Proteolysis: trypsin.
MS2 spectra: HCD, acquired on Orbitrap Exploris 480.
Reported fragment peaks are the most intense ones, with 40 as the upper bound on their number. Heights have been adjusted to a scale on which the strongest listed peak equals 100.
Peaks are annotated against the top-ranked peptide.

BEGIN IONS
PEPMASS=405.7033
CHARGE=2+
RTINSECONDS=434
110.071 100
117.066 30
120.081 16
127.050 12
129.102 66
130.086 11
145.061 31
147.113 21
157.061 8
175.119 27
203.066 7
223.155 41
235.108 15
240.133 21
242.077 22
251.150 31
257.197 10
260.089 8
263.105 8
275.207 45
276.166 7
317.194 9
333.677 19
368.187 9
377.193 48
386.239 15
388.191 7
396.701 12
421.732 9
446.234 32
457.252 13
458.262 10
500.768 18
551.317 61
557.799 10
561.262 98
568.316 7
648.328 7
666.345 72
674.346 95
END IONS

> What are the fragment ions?
117.066 = a2 | 120.081 = Imm-F | 127.050 = b2-18 | 129.102 = y1-18 | 130.086 = y1-17 | 145.061 = b2 | 147.113 = y1 | 203.066 = int. SD | 235.108 = int. DF-28 | 242.077 = b3-18 | 257.197 = y2-18 | 260.089 = b3 | 263.105 = int. DF | 275.207 = y2 | 276.166 = y4^2+ | 333.677 = y5^2+ | 368.187 = y6-18^2+ | 377.193 = y6^2+ | 386.239 = y3-18 | 396.701 = precursor-18^2+ | 551.317 = y4 | 666.345 = y5

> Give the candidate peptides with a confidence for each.
GSDFEKK
P(correct): 99%

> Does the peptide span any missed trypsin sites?
1 in total, after K6.

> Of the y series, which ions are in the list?
y1, y2, y4, y5 and y6.

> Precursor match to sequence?
The computed m/z is 405.7032; the error is therefore +0.1 ppm.